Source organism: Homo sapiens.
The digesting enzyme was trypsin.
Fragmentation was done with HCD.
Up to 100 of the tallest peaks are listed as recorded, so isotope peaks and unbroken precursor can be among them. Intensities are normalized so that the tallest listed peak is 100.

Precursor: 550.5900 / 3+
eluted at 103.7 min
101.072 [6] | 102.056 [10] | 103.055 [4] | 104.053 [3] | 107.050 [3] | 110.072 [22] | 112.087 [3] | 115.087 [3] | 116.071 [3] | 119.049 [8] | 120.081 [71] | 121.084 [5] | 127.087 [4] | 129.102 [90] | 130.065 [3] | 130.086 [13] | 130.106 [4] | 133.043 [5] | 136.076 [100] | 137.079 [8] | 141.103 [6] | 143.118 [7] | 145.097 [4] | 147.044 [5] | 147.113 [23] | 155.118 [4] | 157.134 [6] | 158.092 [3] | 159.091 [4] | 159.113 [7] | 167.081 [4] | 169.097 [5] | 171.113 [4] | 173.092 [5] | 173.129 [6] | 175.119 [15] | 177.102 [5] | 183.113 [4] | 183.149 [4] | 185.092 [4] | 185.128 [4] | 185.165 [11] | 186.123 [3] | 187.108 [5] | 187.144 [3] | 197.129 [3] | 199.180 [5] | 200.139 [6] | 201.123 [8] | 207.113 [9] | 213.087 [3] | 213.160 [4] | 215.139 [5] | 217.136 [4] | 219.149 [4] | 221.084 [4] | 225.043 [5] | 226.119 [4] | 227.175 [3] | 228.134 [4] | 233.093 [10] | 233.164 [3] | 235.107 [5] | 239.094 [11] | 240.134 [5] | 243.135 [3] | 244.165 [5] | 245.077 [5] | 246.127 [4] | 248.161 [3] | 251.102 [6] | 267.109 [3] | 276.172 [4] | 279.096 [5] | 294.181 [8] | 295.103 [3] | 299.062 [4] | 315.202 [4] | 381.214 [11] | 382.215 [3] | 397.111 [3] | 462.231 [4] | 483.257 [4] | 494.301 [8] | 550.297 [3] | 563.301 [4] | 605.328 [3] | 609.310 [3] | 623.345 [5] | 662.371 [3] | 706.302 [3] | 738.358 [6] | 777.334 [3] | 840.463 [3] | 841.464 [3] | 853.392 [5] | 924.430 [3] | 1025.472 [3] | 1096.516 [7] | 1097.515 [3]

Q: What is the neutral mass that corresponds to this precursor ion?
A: Taking the proton mass 1.00728 off the m/z and then multiplying by 3 gives 1648.748 Da.

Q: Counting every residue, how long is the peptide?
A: The peptide has 14 residues.

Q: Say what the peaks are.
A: 147.113: y1, 294.181: y2, 381.214: y3, 494.301: y4, 623.345: y5, 738.358: y6, 853.392: y7, 924.430: y8, 1025.472: y9, 1096.516: y10, 279.096: b2, 129.102: y1-H2O, 130.086: y1-NH3, 276.172: y2-H2O, 605.328: y5-H2O, 251.102: a2, 462.231: int. DFKA, 102.056: Imm-E, 120.081: Imm-F, 136.076: Imm-Y, 121.084: Imm-F iso1, 130.106: y1-H2O iso1, 137.079: Imm-Y iso1, 382.215: y3 iso1, 1097.515: y10 iso1

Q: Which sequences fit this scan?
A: YDFKATADDELSFK, 0.90

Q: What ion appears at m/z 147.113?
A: That peak, m/z 147.113, is y1: the last residue (K), charge 1+.

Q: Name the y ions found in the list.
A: y1, y2, y3, y4, y5, y6, y7, y8, y9 and y10.

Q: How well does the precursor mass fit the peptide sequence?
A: The theoretical m/z is 550.5946, which gives an error of -8.4 ppm.